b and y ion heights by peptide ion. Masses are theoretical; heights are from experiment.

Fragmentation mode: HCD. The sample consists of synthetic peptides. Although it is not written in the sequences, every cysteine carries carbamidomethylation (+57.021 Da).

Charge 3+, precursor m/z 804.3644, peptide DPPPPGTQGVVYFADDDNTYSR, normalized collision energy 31
175.119	45	y1
213.087	35	b2
262.151	41	y2
310.140	23	b3
407.193	17	b4
425.214	18	y3
504.245	3	b5
526.262	14	y4
561.267	1	b6
640.305	26	y5
662.314	11	b7
683.781	4	y11^2+
755.332	41	y6
790.373	16	b8
847.394	41	b9
870.359	43	y7
946.463	57	b10
954.424	4	y17^2+
985.386	100	y8
1045.531	44	b11
1051.477	2	y19^2+
1056.423	56	y9
1100.003	12	y20^2+
1203.491	48	y10
1208.595	17	b12
1366.555	33	y11
1465.623	6	y12

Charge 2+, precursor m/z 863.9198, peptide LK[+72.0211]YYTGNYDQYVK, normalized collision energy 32
147.113	12	y1
246.181	5	y2
314.207	100	b2
409.245	12	y3
477.271	20	b3
537.303	10	y4
544.256	1	y9^2+
640.334	3	b4
652.330	10	y5
807.378	3	y12^2+
815.393	3	y6
912.446	3	b7
929.436	3	y7
986.458	28	y8
1087.505	28	y9
1190.536	2	b9
1250.569	27	y10
1318.595	1	b10
1413.632	37	y11
1613.748	1	y12

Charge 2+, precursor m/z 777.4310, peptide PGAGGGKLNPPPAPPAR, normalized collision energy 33
155.081	15	b2
175.119	29	y1
226.119	6	b3
283.140	100	b4
511.299	7	y5
557.804	54	b13^2+
606.330	28	b14^2+
654.857	39	b15^2+
849.458	6	b10
1114.600	32	b13
1211.653	14	b14
1308.706	8	b15

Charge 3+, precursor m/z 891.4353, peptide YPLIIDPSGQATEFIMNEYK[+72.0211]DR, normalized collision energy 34
175.119	39	y1
261.123	11	b2
290.146	15	y2
327.166	1	y4^2+
374.207	18	b3
487.292	15	b4
490.262	20	y3
600.376	25	b5
653.325	41	y4
715.403	38	b6
782.368	20	y5
812.455	1	b7
896.411	72	y6
899.487	19	b8
956.509	11	b9
1027.451	100	y7
1084.567	20	b10
1140.535	42	y8
1155.604	11	b11
1256.652	4	b12
1287.604	37	y9
1385.695	13	b13
1416.646	13	y10
1517.694	10	y11
1532.763	5	b14
1588.731	3	y12

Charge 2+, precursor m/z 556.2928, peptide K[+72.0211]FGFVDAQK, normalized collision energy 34
147.113	15	y1
275.171	13	y2
346.208	29	y3
348.192	13	b2
405.213	22	b3
461.235	26	y4
552.282	4	b4
560.304	14	y5
651.350	3	b5
707.372	10	y6
764.394	100	y7
766.377	3	b6
911.462	42	y8

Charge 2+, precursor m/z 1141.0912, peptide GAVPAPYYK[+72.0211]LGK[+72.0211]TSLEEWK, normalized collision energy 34
129.066	13	b2
147.113	47	y1
228.134	60	b3
325.187	17	b4
333.192	72	y2
396.224	22	b5
462.235	30	y3
591.277	29	y4
791.393	37	y6
892.441	67	y7
1149.579	100	y9
1262.663	89	y10
1462.779	66	y11
1625.842	32	y12

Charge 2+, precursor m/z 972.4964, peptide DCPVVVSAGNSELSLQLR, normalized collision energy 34
175.119	25	y1
276.065	43	b2
288.203	8	y2
373.118	13	b3
416.262	6	y3
472.186	36	b4
529.346	6	y4
571.254	16	b5
616.378	9	y5
670.323	2	b6
729.462	15	y6
858.504	5	y7
945.536	11	y8
1059.579	9	y9
1116.601	54	y10
1187.638	30	y11
1274.670	100	y12
1373.738	80	y13
1472.807	38	y14
1571.875	4	y15
1668.928	8	y16

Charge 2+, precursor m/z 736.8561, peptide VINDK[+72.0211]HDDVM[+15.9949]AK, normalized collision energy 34
147.113	100	y1
213.160	84	b2
218.150	70	y2
365.185	52	y3
630.780	85	y10^2+
687.322	63	y11^2+
694.308	44	y6
831.367	93	y7
1009.458	49	b8
1031.483	50	y8
1255.562	29	b10
1260.552	62	y10

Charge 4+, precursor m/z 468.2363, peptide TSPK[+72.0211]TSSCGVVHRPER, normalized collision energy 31
175.119	71	y1
189.087	45	b2
243.632	1	b4^2+
279.161	3	y4^2+
298.175	31	y7^3+
317.182	5	y8^3+
347.691	21	y5^2+
397.225	39	y6^2+
401.214	9	y3
446.759	21	y7^2+
462.230	4	y12^3+
475.270	100	y8^2+
486.256	14	b4
557.315	3	y4
561.286	3	y14^3+
565.942	1	b15^3+
587.304	1	b5
598.801	10	y10^2+
657.311	2	b12^2+
674.336	1	b6
692.841	33	y12^2+
793.443	1	y6
949.533	1	y8

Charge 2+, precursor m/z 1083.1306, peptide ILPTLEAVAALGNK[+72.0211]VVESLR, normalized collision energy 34
175.119	18	y1
227.175	8	b2
288.203	5	y2
324.228	1	b3
375.235	20	y3
425.276	7	b4
504.278	16	y4
538.360	1	b5
603.346	14	y5
667.403	3	b6
702.414	10	y6
738.440	6	b7
837.508	5	b8
902.531	7	y7
908.545	5	b9
979.582	4	b10
1016.573	17	y8
1073.595	96	y9
1186.679	54	y10
1257.716	69	y11
1328.753	100	y12
1427.822	41	y13
1498.859	32	y14
1627.901	26	y15
1740.985	6	y16
1842.033	3	y17
1939.086	3	y18

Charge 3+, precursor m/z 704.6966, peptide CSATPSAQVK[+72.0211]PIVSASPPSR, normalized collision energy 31
175.119	100	y1
248.070	2	b2
319.107	13	b3
420.155	2	b4
456.257	29	y4
505.785	9	y10^2+
543.289	36	y5
605.843	3	y11^2+
614.326	12	y6
701.358	47	y7
719.407	5	y13^2+
800.426	56	y8
913.510	3	y9
1010.563	39	y10